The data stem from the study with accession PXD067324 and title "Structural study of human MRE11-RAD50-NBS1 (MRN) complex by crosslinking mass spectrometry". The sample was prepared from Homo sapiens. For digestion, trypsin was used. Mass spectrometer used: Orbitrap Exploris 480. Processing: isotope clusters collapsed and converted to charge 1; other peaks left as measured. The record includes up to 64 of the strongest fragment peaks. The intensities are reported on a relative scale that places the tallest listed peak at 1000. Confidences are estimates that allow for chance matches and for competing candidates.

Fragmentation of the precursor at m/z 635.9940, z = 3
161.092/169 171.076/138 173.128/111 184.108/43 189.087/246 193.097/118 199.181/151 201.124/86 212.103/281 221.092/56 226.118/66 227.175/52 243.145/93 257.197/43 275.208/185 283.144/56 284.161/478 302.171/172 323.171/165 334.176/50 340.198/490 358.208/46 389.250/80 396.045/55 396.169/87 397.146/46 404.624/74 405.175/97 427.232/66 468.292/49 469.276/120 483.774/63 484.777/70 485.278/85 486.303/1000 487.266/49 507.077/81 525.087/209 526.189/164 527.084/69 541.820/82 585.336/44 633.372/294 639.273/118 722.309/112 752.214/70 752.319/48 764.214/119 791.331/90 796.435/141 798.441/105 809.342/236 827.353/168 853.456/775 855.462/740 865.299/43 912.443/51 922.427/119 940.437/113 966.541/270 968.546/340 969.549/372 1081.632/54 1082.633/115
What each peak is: TS-CO internal 161.092, TS-H2O internal 171.076, SL-CO internal 173.128, PN-CO internal 184.108, TS internal 189.087, GY-CO internal 193.097, LL-CO internal 199.181, SL internal 201.124, PN internal 212.103, GY internal 221.092, LL internal 227.175, NK internal 243.145, y2-H2O 257.197, y2 275.208, LTS-H2O internal 284.161, LTS internal 302.171, LGY internal 334.176, PNK internal 340.198, y3 389.250, b3 397.146, b7-H2O++ 405.175, y7++ 427.232, y4-H2O 468.292, y4-NH3 469.276, y8++ 483.774, y4 486.303, FPNK internal 487.266, b4 526.189, y5 633.372, b5 639.273, b6-H2O 722.309, y6 796.435, b7-H2O 809.342, b7 827.353, y7 853.456, a8 912.443, b8-H2O 922.427, b8 940.437, y8 966.541
Sequence: H(cam)SDELTSLLGYFPNKK
P(correct): 45%
Other possibilities: (cam)-HSDELTSLLGYFPNKK, 20%; HSD(cam)ELTSLLGYFPNKK, 5%
The fragments leave the site open.